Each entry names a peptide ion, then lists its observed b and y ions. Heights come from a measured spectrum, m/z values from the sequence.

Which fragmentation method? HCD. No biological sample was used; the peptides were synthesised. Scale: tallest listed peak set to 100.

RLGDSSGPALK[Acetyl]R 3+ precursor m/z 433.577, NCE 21
BEGIN PEAKS
175.119[3] y1
229.658[4] y3^2
313.703[100] y5^2
342.214[29] y6^2
345.224[17] y2
385.693[8] b8^2
421.212[7] b9^2
442.241[7] b4
458.309[36] y3
529.273[6] b5
529.346[35] y4
616.305[20] b6
626.398[32] y5
673.326[76] b7
683.420[8] y6
841.416[6] b9
END PEAKS

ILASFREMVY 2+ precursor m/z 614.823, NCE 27
BEGIN PEAKS
182.081[20] y1
227.175[33] b2
281.150[8] y2
298.213[5] b3
409.232[2] b7^2
474.752[2] b8^2
688.414[1] b6
697.334[3] y5
817.457[4] b7
844.402[8] y6
931.434[24] y7
948.497[21] b8
1002.471[100] y8
1047.566[18] b9
1115.555[17] y9
END PEAKS

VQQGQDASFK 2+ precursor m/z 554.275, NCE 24
BEGIN PEAKS
147.113[8] y1
228.134[91] b2
294.181[8] y2
356.193[15] b3
381.213[10] y3
452.250[8] y4
504.741[23] y9^2
567.277[8] y5
752.357[45] y7
880.416[100] y8
1008.474[6] y9
END PEAKS

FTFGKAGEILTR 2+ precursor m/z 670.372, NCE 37
BEGIN PEAKS
175.119[29] y1
249.123[22] b2
276.167[5] y2
389.251[8] y3
444.269[9] y8^2
472.780[12] y9^2
502.335[18] y4
546.314[11] y10^2
581.308[2] b5
596.838[6] y11^2
631.377[6] y5
652.345[4] b6
688.399[59] y6
759.436[100] y7
838.409[2] b8
887.531[18] y8
944.552[57] y9
1091.621[33] y10
1192.668[4] y11
END PEAKS

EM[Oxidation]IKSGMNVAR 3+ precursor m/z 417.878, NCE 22
BEGIN PEAKS
173.116[5] y3^2
175.119[11] y1
230.137[14] y4^2
246.156[80] y2
277.085[7] b2
295.658[7] y5^2
324.168[1] y6^2
345.224[60] y3
367.684[9] y7^2
397.183[2] b7^2
431.732[79] y8^2
454.204[2] b8^2
459.267[100] y4
488.274[90] y9^2
503.738[2] b9^2
561.792[12] y10^2
590.308[7] y5
647.329[6] y6
662.318[2] b6
734.361[22] y7
907.401[1] b8
END PEAKS

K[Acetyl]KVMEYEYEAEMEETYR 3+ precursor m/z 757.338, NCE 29
BEGIN PEAKS
175.119[19] y1
299.208[9] b2
338.182[20] y2
398.276[5] b3
414.681[8] y6^2
439.230[34] y3
475.736[24] b7^2
529.317[10] b4
557.268[13] b8^2
568.273[52] y4
621.789[13] b9^2
657.308[10] b10^2
658.359[26] b5
697.315[74] y5
821.423[29] b6
828.356[97] y6
950.465[78] b7
957.398[78] y7
1028.435[100] y8
1113.529[23] b8
1157.478[38] y9
1242.571[13] b9
1313.608[4] b10
1320.541[14] y10
1442.651[4] b11
END PEAKS